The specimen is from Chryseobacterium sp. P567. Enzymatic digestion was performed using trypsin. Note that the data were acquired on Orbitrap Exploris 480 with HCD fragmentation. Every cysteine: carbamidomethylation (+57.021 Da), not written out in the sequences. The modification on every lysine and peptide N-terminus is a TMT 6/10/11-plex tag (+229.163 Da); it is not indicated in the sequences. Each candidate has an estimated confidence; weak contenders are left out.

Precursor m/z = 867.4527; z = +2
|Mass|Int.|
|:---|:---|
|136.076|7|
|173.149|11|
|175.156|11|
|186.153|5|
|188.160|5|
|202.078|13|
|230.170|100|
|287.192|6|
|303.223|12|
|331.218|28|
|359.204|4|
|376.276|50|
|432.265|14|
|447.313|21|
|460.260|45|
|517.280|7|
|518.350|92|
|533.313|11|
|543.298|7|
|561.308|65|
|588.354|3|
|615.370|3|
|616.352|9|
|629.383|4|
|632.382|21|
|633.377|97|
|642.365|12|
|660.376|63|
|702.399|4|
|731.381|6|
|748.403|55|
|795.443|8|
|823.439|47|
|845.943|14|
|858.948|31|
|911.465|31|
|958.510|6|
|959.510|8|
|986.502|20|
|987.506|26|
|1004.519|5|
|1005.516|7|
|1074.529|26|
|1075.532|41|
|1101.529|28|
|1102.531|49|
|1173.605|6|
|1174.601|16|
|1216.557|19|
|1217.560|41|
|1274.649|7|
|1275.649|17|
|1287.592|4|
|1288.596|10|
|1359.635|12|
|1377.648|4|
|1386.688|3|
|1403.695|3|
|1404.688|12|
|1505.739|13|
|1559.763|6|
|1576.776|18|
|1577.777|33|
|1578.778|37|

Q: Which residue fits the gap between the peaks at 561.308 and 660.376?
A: Here the gap is 99.068, a match for valine (V) with its residue mass of 99.068.

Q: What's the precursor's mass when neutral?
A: Neutral mass = 2 × (m/z − 1.00728) = 1732.891 Da.

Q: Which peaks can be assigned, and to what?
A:
230.170,intact tag
633.377,y4
518.350,y3
561.308,b3
660.376,b4
748.403,y5
376.276,y1
823.439,b5
460.260,b2
858.948,parent-NH3 2+
911.465,y6
331.218,b1
1101.529,b7
1074.529,y7
632.382,a4
447.313,y2
986.502,b6
1216.557,b8
432.265,a2
303.223,a1
642.365,b4-H2O
533.313,a3
616.352,y4-NH3
795.443,a5
543.298,b3-H2O
136.076,imm Y
1274.649,y9
1173.605,y8
731.381,y5-NH3
958.510,a6
1287.592,b9
615.370,y4-H2O
1403.695,y10

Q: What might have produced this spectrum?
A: TETVYYN[Deamidated]DAAK
Conf.: confident

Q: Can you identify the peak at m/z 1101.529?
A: Ion: b7. m/z: 1101.529. Corresponds to the first 7 residues (TETVYYN), charge 1+.